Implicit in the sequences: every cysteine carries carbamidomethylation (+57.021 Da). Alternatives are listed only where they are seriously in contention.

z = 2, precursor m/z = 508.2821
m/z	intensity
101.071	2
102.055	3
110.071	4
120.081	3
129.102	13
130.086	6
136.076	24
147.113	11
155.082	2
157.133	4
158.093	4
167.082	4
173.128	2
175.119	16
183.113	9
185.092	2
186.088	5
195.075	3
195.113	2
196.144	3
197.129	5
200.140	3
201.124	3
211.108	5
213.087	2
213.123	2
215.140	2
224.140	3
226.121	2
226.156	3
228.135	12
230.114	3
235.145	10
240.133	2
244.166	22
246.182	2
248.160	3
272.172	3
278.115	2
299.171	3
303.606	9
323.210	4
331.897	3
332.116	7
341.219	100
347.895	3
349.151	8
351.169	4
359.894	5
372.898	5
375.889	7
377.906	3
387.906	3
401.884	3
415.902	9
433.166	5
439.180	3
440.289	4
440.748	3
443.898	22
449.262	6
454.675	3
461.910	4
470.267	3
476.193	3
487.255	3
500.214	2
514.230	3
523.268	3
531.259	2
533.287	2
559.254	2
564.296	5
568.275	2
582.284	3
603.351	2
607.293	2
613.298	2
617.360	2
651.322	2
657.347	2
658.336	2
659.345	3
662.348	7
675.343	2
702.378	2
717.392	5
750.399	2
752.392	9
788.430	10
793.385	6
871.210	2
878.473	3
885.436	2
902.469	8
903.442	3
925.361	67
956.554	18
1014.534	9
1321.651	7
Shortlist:
  LNANYVPPK, 0.99
Chemical formula: C47H74N12O13
Theoretical neutral mass: 1014.5498 Da
Error: -0.2 ppm
Intensity explained: 38%
Cleavages seen: 8 of 8
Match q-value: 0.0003
Organism: Mus musculus
Observed mass: 1014.550 Da
Labelled peaks:
129.102: y1-H2O
130.086: y1-NH3
136.076: Imm-Y
147.113: y1
200.140: a2
211.108: b2-NH3
226.156: y2-H2O
228.135: b2
244.166: y2
299.171: b3
323.210: y3-H2O
341.219: y3
349.151: ANY internal
440.289: y4
559.254: b5-NH3
603.351: y5
675.343: b6
717.392: y6
788.430: y7
902.469: y8

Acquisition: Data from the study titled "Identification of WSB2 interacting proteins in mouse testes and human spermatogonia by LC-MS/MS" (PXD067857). Species listed for the study: Homo sapiens and Mus musculus. Sample details: material: testis lysate; treatment: anti-WSB2 pull-down. Peptides were generated by digestion with trypsin. Instrument: Orbitrap Fusion Lumos. The software merged each recognised isotope cluster into one peak at charge 1.